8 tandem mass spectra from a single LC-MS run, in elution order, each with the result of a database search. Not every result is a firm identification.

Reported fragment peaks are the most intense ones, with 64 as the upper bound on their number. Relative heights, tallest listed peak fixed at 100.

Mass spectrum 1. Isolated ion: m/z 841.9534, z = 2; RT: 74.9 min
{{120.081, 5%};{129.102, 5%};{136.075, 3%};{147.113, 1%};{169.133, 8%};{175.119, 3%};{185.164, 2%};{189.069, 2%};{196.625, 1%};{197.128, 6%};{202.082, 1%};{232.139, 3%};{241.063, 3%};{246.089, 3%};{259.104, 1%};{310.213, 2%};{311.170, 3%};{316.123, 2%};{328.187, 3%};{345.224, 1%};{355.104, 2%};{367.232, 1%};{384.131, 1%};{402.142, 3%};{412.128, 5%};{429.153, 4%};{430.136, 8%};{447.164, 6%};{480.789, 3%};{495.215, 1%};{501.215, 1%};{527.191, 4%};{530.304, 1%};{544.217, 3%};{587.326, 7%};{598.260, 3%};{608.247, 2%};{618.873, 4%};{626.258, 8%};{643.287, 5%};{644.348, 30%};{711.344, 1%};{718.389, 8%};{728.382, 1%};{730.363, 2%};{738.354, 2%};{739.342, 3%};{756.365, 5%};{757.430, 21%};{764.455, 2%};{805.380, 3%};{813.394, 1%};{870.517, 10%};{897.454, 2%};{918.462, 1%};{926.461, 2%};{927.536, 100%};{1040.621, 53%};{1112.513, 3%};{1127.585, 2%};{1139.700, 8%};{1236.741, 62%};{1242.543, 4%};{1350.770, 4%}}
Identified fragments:
- y1 +R, 175.12
- y2 +G, 232.14
- y3 +L, 345.22
- y5 +GQ, 530.30
- y6 +G, 587.33
- y7 +G, 644.35
- y8 +L, 757.43
- y9 +L, 870.52
- y10 +G, 927.54
- y11 +I, 1040.62
- y12 +V, 1139.70
- y13 +P, 1236.74
- y13++, 618.87
- y14 +N, 1350.77
- b2 +MG, 189.07
- b3 +G, 246.09
- b5 +SN, 447.16
- b6 +P, 544.22
- b7 +V, 643.29
- b8 +I, 756.37
- b9 +G, 813.39
- b5-H2O, 429.15
- b5-NH3, 430.14
- b6-NH3, 527.19
- b7-NH3, 626.26
- b8-H2O, 738.35
- b8-NH3, 739.34
- internal PV-CO, 169.13
- internal PV, 197.13
- internal SN, 202.08
- internal GSN, 259.10
- internal PVI, 310.21
- internal NPV, 311.17
- internal GGSN, 316.12
- internal PVIG, 367.23
ID: MGGSNPVIGLLGGGQLGR (very strong, 99%)
Mods: none; Protein: Phosphoribosylaminoimidazole carboxylase (SMACR_02914, A0A8S9A0F3); Position in protein: 10-27; Observed mass: 1681.892 Da

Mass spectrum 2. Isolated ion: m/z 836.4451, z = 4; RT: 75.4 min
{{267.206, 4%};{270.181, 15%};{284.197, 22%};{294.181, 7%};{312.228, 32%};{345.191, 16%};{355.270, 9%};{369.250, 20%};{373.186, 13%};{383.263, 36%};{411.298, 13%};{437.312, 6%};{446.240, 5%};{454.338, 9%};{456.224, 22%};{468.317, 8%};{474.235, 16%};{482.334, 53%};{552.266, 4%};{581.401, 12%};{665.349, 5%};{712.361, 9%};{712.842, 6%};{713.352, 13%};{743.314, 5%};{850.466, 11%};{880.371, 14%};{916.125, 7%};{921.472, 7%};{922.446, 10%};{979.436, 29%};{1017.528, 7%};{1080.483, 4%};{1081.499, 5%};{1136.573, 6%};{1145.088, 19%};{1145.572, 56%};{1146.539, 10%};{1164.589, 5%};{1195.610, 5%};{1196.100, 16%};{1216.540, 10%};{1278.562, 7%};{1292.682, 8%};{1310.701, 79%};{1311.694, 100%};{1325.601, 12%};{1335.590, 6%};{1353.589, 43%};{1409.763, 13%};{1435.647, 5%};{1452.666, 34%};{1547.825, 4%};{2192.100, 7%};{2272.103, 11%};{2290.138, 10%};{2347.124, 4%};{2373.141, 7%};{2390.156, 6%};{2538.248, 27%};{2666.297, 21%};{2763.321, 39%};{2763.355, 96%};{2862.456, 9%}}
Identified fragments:
- y2 +FK, 294.18
- y4 +EE, 552.27
- y5 +L, 665.35
- y7 +GK, 850.47
- y11, 1310.70
- y12 +V, 1409.76
- y18, 2192.10
- y20 +TP, 2390.16
- y20++, 1195.61
- y24+++, 921.47
- b3 +VVL, 312.23
- b4 +V, 411.30
- b5 +A, 482.33
- b6 +V, 581.40
- y11-H2O, 1292.68
- y19-NH3, 2272.10
- y19-NH3++, 1136.57
- y20-NH3, 2373.14
- a5, 454.34
- internal VAV, 270.18
- internal LVA, 284.20
- internal PGAF, 373.19
- internal VLVA, 383.26
- internal PGAFT, 474.24
- internal PTC(+57.02)QQQ, 743.31
- y11 M+1, 1311.69
ID: VVLVAVPGAFTPTC(+57.02)QQQHVPSYLGKLEEFK (strong, 90%)
Mods: carbamidomethylation on C14; Protein: Thioredoxin peroxidase (SMACR_02880, A0A8S8ZX63); Position in protein: 47-76; Observed mass: 3341.751 Da

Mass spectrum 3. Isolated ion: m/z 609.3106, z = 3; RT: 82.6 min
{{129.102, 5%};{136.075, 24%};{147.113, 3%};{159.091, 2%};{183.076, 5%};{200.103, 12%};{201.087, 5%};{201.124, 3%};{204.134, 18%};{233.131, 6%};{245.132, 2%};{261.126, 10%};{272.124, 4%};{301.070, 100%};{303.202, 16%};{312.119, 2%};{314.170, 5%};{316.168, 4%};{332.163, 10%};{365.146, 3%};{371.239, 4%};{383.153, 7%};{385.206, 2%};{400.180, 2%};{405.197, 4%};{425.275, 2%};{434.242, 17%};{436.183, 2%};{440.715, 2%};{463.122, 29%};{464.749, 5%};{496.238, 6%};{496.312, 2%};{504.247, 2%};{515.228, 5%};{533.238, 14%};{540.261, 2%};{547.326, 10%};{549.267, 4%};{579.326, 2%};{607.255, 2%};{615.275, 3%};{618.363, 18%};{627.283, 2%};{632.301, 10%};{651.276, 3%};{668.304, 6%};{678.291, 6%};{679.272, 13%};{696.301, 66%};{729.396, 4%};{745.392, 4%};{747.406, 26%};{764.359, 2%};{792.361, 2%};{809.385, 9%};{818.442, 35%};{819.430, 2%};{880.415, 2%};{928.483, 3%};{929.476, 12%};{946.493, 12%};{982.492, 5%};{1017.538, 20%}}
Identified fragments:
- y1 +K, 147.11
- y2 +G, 204.13
- y3 +V, 303.20
- y4 +M, 434.24
- y5 +L, 547.33
- y6 +A, 618.36
- y7 +E, 747.41
- y8 +A, 818.44
- y9 +Q, 946.49
- y10 +A, 1017.54
- b2 +M(+15.99)L, 261.13
- b3 +A, 332.16
- b5 +SN, 533.24
- b6 +Y, 696.30
- b7 +L, 809.39
- b8 +A, 880.42
- y1-H2O, 129.10
- y7-H2O, 729.40
- y9-H2O, 928.48
- y9-NH3, 929.48
- y9-H2O++, 464.75
- b5-H2O, 515.23
- b6-CH4SO, 632.30
- b6-H2O, 678.29
- b6-NH3, 679.27
- b7-CH4SO, 745.39
- b7-NH3, 792.36
- a2, 233.13
- a6, 668.30
- internal AE-H2O, 183.08
- internal AQ, 200.10
- internal AE, 201.09
- internal LM, 245.13
- internal AEA, 272.12
- internal EAL, 314.17
- internal ALM, 316.17
- internal SNY, 365.15
- internal AEAL, 385.21
- internal AQAE, 400.18
- internal ASNY, 436.18
- immonium Y, 136.08
ID: M(+15.99)LASNYLAQAEALMVGK (very strong, 99%)
Mods: oxidation on M1; Protein: Glucose-6-phosphate isomerase (SMACR_00816, A0A8S9A3C7); Position in protein: 436-452; Observed mass: 1824.910 Da

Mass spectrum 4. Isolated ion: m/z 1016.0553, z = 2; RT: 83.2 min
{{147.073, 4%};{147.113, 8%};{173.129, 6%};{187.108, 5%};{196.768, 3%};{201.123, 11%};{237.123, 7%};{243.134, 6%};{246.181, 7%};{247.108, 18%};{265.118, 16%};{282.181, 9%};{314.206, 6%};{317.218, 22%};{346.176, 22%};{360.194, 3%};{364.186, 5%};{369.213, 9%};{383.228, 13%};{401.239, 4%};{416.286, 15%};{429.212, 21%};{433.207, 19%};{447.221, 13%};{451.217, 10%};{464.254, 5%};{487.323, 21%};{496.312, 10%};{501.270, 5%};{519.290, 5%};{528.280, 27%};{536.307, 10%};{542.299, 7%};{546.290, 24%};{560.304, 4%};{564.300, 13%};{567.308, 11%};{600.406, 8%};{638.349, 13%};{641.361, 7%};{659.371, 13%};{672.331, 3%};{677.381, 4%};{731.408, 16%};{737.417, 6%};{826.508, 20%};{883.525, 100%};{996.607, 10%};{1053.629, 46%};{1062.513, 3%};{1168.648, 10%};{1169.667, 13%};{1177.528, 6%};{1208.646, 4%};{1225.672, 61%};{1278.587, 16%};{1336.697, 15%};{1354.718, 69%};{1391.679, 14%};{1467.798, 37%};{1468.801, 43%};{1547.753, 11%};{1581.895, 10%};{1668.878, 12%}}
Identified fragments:
- y1 +K, 147.11
- y2 +V, 246.18
- y3 +A, 317.22
- y4 +V, 416.29
- y5 +A, 487.32
- y6 +I, 600.41
- y8 +PE, 826.51
- y9 +G, 883.53
- y10 +I, 996.61
- y11 +G, 1053.63
- y12 +D, 1168.65
- y13 +G, 1225.67
- y14 +E, 1354.72
- y15 +I, 1467.80
- b2 +YT, 265.12
- b3 +V, 364.19
- b4 +S, 451.22
- b5 +L, 564.30
- b6 +I, 677.38
- y13-NH3, 1208.65
- y14-H2O, 1336.70
- b2-H2O, 247.11
- b3-H2O, 346.18
- b4-H2O, 433.21
- b5-H2O, 546.29
- b6-H2O, 659.37
- a2, 237.12
- a5, 536.31
- internal TV-CO, 173.13
- internal TV, 201.12
- internal IE, 243.13
- internal SLI, 314.21
- internal TVSL, 401.24
- y15 M+1, 1468.80
ID: YTVSLIEGDGIGPEIAVAVK (very strong, 99%)
Mods: none; Protein: Isocitrate dehydrogenase [NAD] subunit 2, mitochondrial (SMACR_00855, A0A8S9A8N9); Position in protein: 49-68; Observed mass: 2030.096 Da
Looks chimeric with: SVSIVGVLTDDTDPAVSVMK [z=2] - b2 187.11, y4 464.25, y7 731.41, y10 1062.51, y12 1278.59, y15 1547.75

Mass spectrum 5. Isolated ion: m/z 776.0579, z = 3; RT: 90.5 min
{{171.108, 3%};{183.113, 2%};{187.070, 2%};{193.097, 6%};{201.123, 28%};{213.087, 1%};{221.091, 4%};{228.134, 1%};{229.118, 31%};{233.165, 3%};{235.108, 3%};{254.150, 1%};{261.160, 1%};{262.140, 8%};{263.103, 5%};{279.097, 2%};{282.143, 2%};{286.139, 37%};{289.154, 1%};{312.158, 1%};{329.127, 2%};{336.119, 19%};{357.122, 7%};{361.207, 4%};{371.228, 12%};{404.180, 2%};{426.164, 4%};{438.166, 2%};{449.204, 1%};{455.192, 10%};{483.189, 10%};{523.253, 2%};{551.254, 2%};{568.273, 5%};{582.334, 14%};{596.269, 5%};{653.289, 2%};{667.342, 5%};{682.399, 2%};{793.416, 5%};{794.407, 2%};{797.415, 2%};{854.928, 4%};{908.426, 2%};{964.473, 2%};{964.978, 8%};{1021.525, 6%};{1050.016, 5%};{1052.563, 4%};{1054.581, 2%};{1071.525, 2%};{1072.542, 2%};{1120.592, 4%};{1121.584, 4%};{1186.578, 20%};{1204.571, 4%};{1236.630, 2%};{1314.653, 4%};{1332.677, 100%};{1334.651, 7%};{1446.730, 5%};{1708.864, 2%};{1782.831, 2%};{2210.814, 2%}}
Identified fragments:
- y2 +DK, 262.14
- y3 +V, 361.21
- y6 +REF, 793.42
- y8 +LD, 1021.53
- y9 +V, 1120.59
- y11 +PD, 1332.68
- y16++, 964.47
- b2 +VE, 229.12
- b3 +G, 286.14
- y11-H2O, 1314.65
- a2, 201.12
- internal EG, 187.07
- internal GY-CO, 193.10
- internal PD, 213.09
- internal GY, 221.09
- internal GIG, 228.13
- internal FI-CO, 233.17
- internal DF-CO, 235.11
- internal FI, 261.16
- internal DF, 263.10
- internal YD, 279.10
- internal GYD, 336.12
- internal YDF, 426.16
- internal IGYD, 449.20
- internal GYDF, 483.19
ID: VEGIGYDFIPDVLDREFVDK (strong, 90%)
Mods: none; Protein: Cystathionine beta-synthase (SMACR_09602, A0A8S8ZJL7); Position in protein: 244-263; Observed mass: 2325.152 Da

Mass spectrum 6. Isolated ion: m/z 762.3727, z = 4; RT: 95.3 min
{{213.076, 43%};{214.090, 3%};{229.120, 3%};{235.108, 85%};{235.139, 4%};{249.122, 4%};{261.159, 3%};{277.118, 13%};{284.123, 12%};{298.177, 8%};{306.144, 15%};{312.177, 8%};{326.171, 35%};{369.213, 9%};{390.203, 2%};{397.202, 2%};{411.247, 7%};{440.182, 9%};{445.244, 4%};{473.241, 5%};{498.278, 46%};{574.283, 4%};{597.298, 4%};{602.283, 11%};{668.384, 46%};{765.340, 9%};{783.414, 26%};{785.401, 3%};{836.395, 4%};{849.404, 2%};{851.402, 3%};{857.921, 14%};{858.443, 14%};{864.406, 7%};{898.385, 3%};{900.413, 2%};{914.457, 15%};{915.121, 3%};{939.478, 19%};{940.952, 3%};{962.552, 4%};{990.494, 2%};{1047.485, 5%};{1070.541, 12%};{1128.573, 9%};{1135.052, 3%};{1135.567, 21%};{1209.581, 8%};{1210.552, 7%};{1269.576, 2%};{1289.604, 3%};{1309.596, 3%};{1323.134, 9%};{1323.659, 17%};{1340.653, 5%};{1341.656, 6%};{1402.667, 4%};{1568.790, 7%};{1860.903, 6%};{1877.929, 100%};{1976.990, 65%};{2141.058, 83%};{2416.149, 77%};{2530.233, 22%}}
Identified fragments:
- y2 +HR, 312.18
- y3 +V, 411.25
- y4 +S, 498.28
- y6 +GI, 668.38
- y7 +D, 783.41
- y8 +M, 914.46
- y10 +TI, 1128.57
- y12 +PD, 1340.65
- y16, 1877.93
- y16++, 939.48
- y17 +V, 1976.99
- y18++ +Y, 1070.54
- y19++ +E, 1135.05
- y20 +F, 2416.15
- b2 +AY, 235.11
- b3 +A, 306.14
- y12-NH3, 1323.66
- y16-NH3, 1860.90
- b21-H2O++, 1209.58
- b23-H2O++, 1309.60
- internal DI, 229.12
- internal FE-CO, 249.12
- internal IF, 261.16
- internal FE, 277.12
- internal APD, 284.12
- internal PDI, 326.17
- internal IFE, 390.20
- internal FEY, 440.18
- internal PDIF, 473.24
- internal PDIFE, 602.28
- internal PDIFEY, 765.34
- y12 M+1, 1341.66
ID: AYAPDIFEYVYFARPDTIMDGISVHR (very strong, 99%)
Mods: none; Protein: Amidophosphoribosyltransferase (SMACR_04380, A0A8S8ZJQ4); Position in protein: 256-281; Observed mass: 3045.462 Da

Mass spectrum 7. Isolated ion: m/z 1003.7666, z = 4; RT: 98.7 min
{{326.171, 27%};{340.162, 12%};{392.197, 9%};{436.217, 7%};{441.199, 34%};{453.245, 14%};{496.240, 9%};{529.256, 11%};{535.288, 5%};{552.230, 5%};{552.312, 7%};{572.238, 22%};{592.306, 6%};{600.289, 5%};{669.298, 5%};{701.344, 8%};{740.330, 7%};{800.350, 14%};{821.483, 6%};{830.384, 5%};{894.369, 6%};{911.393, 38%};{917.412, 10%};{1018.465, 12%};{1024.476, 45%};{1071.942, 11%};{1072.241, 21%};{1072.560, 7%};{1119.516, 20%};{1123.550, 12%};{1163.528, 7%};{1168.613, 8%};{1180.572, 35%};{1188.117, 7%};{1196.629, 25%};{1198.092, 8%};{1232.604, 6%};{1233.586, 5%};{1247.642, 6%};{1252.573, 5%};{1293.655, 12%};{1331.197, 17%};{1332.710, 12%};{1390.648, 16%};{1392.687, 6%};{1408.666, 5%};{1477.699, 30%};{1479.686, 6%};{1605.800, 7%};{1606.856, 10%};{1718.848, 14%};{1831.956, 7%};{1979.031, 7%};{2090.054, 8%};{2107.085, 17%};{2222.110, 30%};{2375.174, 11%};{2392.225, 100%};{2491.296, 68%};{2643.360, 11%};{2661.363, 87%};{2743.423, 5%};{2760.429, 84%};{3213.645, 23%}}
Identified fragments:
- y3 +NMK, 392.20
- y4 +H, 529.26
- y5 +A, 600.29
- y6 +T, 701.34
- y7 +E, 830.38
- y8 +S, 917.41
- y9 +T, 1018.47
- y9+++, 340.16
- y10 +T, 1119.52
- y11 +L, 1232.60
- y13 +GT, 1390.65
- y14 +S, 1477.70
- y15 +K, 1605.80
- y16 +L, 1718.85
- y17 +L, 1831.96
- y18 +F, 1979.03
- y19 +Q, 2107.09
- y20 +D, 2222.11
- y22 +GI, 2392.23
- y22++, 1196.63
- y23 +V, 2491.30
- y25 +GL, 2661.36
- y25++, 1331.20
- y26 +V, 2760.43
- y31++, 1606.86
- b3 +VEP, 326.17
- b6 +IDD, 669.30
- b7 +M, 800.35
- b12, 1252.57
- b14 +VG, 1408.67
- y19-NH3, 2090.05
- y22-NH3, 2375.17
- y22-NH3++, 1188.12
- y25-H2O, 2643.36
- y26-NH3, 2743.42
- internal PIDD, 441.20
- internal PAGNI, 453.25
- internal PAGNIV, 552.31
- internal PIDDM, 572.24
ID: VEPIDDMPAGNIVGLVGIDQFLLKSGTLTTSETAHNMK (very strong, 99%)
Mods: none; Protein: Elongation factor 2 (SMACR_00852, A0A8S9A7J5); Position in protein: 443-480; Observed mass: 4011.037 Da

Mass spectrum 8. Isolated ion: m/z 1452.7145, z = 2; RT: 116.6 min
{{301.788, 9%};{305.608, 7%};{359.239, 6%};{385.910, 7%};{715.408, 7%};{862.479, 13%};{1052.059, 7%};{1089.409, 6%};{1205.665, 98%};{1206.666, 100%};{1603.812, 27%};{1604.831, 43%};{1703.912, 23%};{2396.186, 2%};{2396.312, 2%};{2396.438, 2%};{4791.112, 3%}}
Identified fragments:
- y3 +AIR, 359.24
- y6 +IQD, 715.41
- y7 +F, 862.48
- y10 +PVF, 1205.67
- b9, 1089.41
- y10 M+1, 1206.67
ID: FYTDEGNFDIVGNNIPVFFIQDAIR (weak, 60%)
Observed mass: 2903.414 Da

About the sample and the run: The sample analysed here came from Sordaria macrospora. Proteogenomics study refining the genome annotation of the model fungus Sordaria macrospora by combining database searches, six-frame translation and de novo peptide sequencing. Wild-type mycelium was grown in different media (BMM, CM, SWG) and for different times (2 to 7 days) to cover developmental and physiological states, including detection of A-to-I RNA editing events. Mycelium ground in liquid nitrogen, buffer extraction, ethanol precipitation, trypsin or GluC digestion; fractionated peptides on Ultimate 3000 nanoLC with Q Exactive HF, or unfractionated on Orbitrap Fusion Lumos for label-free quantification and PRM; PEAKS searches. Conditions of this sample: strain: R19027 (wild type); genotype: wild type; genome: PRJNA391581; material: mycelium; time: 7 days; medium: BMM liquid medium; method: trypsin digestion, pH 8. Proteins were subjected to digestion with trypsin.